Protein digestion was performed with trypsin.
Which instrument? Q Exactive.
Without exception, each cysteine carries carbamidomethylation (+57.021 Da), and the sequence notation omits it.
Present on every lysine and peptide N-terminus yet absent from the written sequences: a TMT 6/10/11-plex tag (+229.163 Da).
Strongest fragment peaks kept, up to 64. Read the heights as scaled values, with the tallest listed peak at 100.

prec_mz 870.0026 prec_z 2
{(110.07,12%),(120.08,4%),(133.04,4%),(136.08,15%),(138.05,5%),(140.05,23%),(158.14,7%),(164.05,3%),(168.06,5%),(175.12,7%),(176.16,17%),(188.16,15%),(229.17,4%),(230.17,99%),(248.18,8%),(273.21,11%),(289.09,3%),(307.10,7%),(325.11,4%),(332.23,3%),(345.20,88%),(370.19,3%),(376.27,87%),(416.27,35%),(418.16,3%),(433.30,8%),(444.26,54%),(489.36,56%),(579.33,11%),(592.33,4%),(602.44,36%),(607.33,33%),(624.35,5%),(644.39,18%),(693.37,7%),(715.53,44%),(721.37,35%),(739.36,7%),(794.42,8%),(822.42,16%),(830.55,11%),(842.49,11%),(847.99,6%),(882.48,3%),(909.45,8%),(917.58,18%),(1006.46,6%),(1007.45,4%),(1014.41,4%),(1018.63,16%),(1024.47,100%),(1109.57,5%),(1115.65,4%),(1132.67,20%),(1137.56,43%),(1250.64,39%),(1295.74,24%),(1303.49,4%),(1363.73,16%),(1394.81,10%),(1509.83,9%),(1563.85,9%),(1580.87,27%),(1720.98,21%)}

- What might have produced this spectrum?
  {"DVYNTSDIILK": 0.99}

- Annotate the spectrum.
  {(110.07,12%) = unknown,(120.08,4%) = unknown,(133.04,4%) = unknown,(136.08,15%) = imm. Y,(138.05,5%) = unknown,(140.05,23%) = unknown,(158.14,7%) = unknown,(164.05,3%) = unknown,(168.06,5%) = unknown,(175.12,7%) = unknown,(176.16,17%) = unknown,(188.16,15%) = unknown,(229.17,4%) = unknown,(230.17,99%) = cleaved tag,(248.18,8%) = unknown,(273.21,11%) = unknown,(289.09,3%) = unknown,(307.10,7%) = unknown,(325.11,4%) = unknown,(332.23,3%) = unknown,(345.20,88%) = b1,(370.19,3%) = unknown,(376.27,87%) = y1,(416.27,35%) = a2,(418.16,3%) = internal-NTSD,(433.30,8%) = unknown,(444.26,54%) = b2,(489.36,56%) = y2,(579.33,11%) = a3,(592.33,4%) = unknown,(602.44,36%) = y3,(607.33,33%) = b3,(624.35,5%) = unknown,(644.39,18%) = unknown,(693.37,7%) = a4,(715.53,44%) = y4,(721.37,35%) = b4,(739.36,7%) = unknown,(794.42,8%) = a5,(822.42,16%) = b5,(830.55,11%) = y5,(842.49,11%) = unknown,(847.99,6%) = unknown,(882.48,3%) = unknown,(909.45,8%) = b6,(917.58,18%) = y6,(1006.46,6%) = b7-H2O,(1007.45,4%) = b7-NH3,(1014.41,4%) = unknown,(1018.63,16%) = y7,(1024.47,100%) = b7,(1109.57,5%) = a8,(1115.65,4%) = y8-NH3,(1132.67,20%) = y8,(1137.56,43%) = b8,(1250.64,39%) = b9,(1295.74,24%) = y9,(1303.49,4%) = unknown,(1363.73,16%) = b10,(1394.81,10%) = y10,(1509.83,9%) = unknown,(1563.85,9%) = unknown,(1580.87,27%) = unknown,(1720.98,21%) = unknown}

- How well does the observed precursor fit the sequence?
  Theoretical m/z = 870.0032, thus error = -0.7 ppm.

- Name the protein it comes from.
  NAD(P) transhydrogenase, mitochondrial (NEMVEDRAFT_v1g211039, A7SEI9), residues 54 to 64 (not unique: other genes encoding it, 1).